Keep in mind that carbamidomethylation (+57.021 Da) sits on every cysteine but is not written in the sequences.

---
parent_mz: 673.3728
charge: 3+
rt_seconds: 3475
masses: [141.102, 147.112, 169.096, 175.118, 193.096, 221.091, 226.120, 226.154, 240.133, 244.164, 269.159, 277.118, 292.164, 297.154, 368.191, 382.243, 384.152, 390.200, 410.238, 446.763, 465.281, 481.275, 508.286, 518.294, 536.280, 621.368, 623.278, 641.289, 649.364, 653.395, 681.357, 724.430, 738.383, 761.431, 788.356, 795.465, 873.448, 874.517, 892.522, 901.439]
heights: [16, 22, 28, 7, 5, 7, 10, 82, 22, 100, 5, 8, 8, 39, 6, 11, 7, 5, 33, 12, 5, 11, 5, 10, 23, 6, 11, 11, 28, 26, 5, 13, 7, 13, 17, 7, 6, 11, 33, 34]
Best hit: YGYKEFLPKPAAPAGAIPK, 99%
Modified residues: none
Elemental formula: C98H148N22O24
Calculated monoisotopic mass: 2017.1037 Da
Share of listed intensity explained: 79%
Cleavages seen: 11 of 18
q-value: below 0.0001
Protein match: 2-oxoacid:ferredoxin oxidoreductase, beta subunit (forB, A0A0K2G8D4)
Position in protein: 280-298
Species: Nitrospira moscoviensis
Observed mass: 2017.097 Da
Fragment matches: 141.102 [PA-CO internal], 147.112 [y1], 169.096 [PA internal], 193.096 [a2], 221.091 [b2], 226.154 [y2-H2O], 240.133 [PAA internal], 244.164 [y2], 277.118 [EF internal], 292.164 [YK internal], 297.154 [APAG internal], 384.152 [b3], 390.200 [EFL internal], 410.238 [PAGAI internal], 446.763 [y10++], 465.281 [PKPAA internal], 518.294 [KEFL internal], 623.278 [b5-H2O], 641.289 [b5], 653.395 [y7], 724.430 [y8], 788.356 [b6], 795.465 [y9], 873.448 [a7], 892.522 [y10], 901.439 [b7]

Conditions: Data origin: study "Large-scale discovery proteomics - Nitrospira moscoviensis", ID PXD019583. The sample was prepared from Nitrospira moscoviensis. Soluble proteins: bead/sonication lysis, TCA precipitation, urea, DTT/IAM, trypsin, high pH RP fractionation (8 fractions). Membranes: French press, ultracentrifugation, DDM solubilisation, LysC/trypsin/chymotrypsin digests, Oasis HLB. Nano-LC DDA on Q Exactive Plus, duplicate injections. Sample conditions: run type: fraction series; strain: M-1; genome: NZ_CP011801.1; material: cells; medium: NOB mineral salts medium with nitrite; setting: membrane bioreactor, steady state; extract: soluble protein fraction, high pH reversed-phase fractionated; fraction: high pH fraction 6. The peptides come from proteins digested with trypsin.